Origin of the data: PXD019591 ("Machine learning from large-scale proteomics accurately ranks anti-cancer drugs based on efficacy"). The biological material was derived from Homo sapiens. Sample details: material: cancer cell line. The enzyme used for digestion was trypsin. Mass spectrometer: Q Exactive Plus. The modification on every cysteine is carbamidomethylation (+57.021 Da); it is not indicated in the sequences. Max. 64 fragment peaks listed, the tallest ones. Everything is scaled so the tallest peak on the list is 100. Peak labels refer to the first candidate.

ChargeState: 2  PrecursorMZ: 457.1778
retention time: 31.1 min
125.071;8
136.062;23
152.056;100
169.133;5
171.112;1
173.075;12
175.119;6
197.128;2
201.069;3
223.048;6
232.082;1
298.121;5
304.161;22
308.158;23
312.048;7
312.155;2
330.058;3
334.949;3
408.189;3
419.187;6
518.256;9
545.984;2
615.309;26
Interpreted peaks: 175.119 y1 +R | 304.161 y2 +E | 419.187 y3 +D | 518.256 y4 +V | 615.309 y5 +P | 308.158 y5²⁺ | 201.069 b2-H3PO4 | 298.121 b3-H3PO4 | 408.189 parent-H3PO4²⁺ | 312.155 int(PVD)
Putative peptide: S[Phospho]MPVDER (confidence 0.99)
Chemical formula: C33H57N10O16PS; Calculated monoisotopic mass: 912.3412 Da; Explained intensity: 38%; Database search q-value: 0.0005; Organism: Homo sapiens; Precursor neutral mass: 912.341 Da; Order not shown by the fragments: S1-M2